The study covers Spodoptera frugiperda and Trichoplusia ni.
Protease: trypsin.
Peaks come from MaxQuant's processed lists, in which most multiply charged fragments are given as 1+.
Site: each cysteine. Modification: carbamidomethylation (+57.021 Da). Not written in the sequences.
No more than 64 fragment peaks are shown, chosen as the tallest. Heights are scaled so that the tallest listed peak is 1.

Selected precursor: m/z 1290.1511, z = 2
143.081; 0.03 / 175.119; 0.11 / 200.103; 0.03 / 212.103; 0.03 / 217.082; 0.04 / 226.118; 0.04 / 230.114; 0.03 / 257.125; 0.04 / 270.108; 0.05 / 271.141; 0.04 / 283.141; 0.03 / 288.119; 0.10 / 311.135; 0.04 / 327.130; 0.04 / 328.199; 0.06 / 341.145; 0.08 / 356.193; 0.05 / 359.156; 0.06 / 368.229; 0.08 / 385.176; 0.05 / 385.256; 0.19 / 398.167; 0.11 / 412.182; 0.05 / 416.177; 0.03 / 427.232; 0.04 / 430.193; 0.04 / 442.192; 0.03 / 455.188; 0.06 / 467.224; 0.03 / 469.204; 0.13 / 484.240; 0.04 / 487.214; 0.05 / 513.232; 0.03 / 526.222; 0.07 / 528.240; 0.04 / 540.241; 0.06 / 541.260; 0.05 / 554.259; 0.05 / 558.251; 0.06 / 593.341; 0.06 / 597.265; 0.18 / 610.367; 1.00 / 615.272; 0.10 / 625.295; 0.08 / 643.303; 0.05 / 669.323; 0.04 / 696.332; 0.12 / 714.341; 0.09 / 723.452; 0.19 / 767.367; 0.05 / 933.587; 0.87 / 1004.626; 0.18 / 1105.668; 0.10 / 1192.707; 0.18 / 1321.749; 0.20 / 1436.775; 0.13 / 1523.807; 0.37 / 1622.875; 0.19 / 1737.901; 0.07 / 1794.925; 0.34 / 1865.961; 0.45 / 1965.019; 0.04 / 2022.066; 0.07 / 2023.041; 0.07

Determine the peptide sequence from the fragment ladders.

Neutral precursor mass: 2578.288 Da, from m/z 1290.1511 at charge 2+.

Reading the y ions from the C-terminus, with water plus a proton (19.018) as the start:
y1 175.119: +156.101 = R
y3 385.256: +210.137 = possibly L/I + P
y5 610.367: +225.111 = possibly P + Q
y6 723.452: +113.085 = L/I
y8 933.587: +210.135 = possibly L/I + P
y9 1004.626: +71.039 = A
y10 1105.668: +101.042 = T
y11 1192.707: +87.039 = S
y12 1321.749: +129.042 = E
y13 1436.775: +115.026 = D
y14 1523.807: +87.032 = S
y15 1622.875: +99.068 = V
y16 1737.901: +115.026 = D
y17 1794.925: +57.024 = G
y18 1865.961: +71.036 = A
y19 1965.019: +99.058 = V
Whole peptide (MH+) minus the last y ion: 614.28 = residues left unassigned

Starting from a proton (1.007), the b series reads from the N-terminus:
b2 143.081: +142.074 = a mass that would fit A + A
b3 230.114: +87.033 = S
b4 359.156: +129.042 = E
b5 430.193: +71.037 = A
b6 487.214: +57.021 = G
b7 558.251: +71.037 = A
b8 615.272: +57.021 = G
b9 714.341: +99.069 = V

These singly charged ions give only part of the sequence: [gap 142.074]SEAGAGVAGDVSDESTA[gap 210.135]L[gap 225.111][gap 210.137]R. Read L as L or I.

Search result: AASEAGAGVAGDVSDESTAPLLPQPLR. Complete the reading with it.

142.074 = AA (calculated 142.074)
210.135 = PL (calculated 210.137)
225.111 = PQ (calculated 225.111)
210.137 = PL (calculated 210.137)
The peptide's calculated mass is 2578.287 Da.

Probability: 0.99
Peak assignments:
175.119  y1
385.256  y3
610.367  y5
723.452  y6
933.587  y8
1004.626  y9
1105.668  y10
1192.707  y11
1321.749  y12
1436.775  y13
1523.807  y14
1622.875  y15
1737.901  y16
1794.925  y17
1865.961  y18
1965.019  y19
2022.066  y20
143.081  b2
230.114  b3
359.156  b4
430.193  b5
487.214  b6
558.251  b7
615.272  b8
714.341  b9
368.229  y3-NH3
593.341  y5-NH3
212.103  b3-H2O
341.145  b4-H2O
412.182  b5-H2O
469.204  b6-H2O
540.241  b7-H2O
597.265  b8-H2O
696.332  b9-H2O
767.367  b10-H2O
200.103  int. AGA
217.082  int. SE
226.118  int. PQ
257.125  int. AGAG
270.108  int. ASE-H2O
288.119  int. ASE